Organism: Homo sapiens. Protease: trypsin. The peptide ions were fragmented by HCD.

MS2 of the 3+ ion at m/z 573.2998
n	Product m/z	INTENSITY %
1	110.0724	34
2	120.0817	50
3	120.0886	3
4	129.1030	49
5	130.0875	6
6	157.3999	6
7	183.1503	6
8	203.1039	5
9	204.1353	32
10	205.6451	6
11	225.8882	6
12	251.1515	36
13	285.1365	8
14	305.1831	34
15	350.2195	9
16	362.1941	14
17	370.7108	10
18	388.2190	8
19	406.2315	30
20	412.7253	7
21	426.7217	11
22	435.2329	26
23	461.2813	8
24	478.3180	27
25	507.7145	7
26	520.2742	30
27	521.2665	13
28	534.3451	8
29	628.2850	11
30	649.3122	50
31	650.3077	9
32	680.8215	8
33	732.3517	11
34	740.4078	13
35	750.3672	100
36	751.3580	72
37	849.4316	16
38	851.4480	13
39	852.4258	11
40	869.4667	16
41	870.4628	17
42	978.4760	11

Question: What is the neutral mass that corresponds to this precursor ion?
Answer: 1716.878 Da, where the mass equals 3 times (m/z − 1.00728).

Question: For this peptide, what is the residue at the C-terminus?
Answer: The residue is lysine (K).

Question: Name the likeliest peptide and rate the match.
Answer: KVLHFDQ[Deamidated]VTENTTGK (near certain)

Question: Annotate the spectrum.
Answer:
  750.3672 y7
  649.3122 y6
  120.0817 imm. F
  129.1030 y1-H2O
  251.1515 internal LH
  110.0724 imm. H
  305.1831 y3
  204.1353 y2
  406.2315 y4
  520.2742 y5
  478.3180 b4
  435.2329 b7^2+
  870.4628 b7 iso1
  869.4667 b7
  849.4316 y8
  362.1941 b6-NH3^2+
  851.4480 b7-H2O
  740.4078 b6
  978.4760 y9
  852.4258 b7-NH3
  732.3517 y7-H2O
  426.7217 b7-NH3^2+
  370.7108 b6^2+
  350.2195 internal VLH
  461.2813 b4-NH3
  388.2190 y4-H2O
  285.1365 internal HF
  130.0875 y1-NH3
  203.1039 internal TT

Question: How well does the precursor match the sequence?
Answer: The m/z calculates to 573.2967, so the error is +5.4 ppm.

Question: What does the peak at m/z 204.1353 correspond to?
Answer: That's y2 at m/z 204.1353, in other words the last 2 residues (GK), charge 1+.

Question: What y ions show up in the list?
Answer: y2, y3, y4, y5, y6, y7, y8 and y9.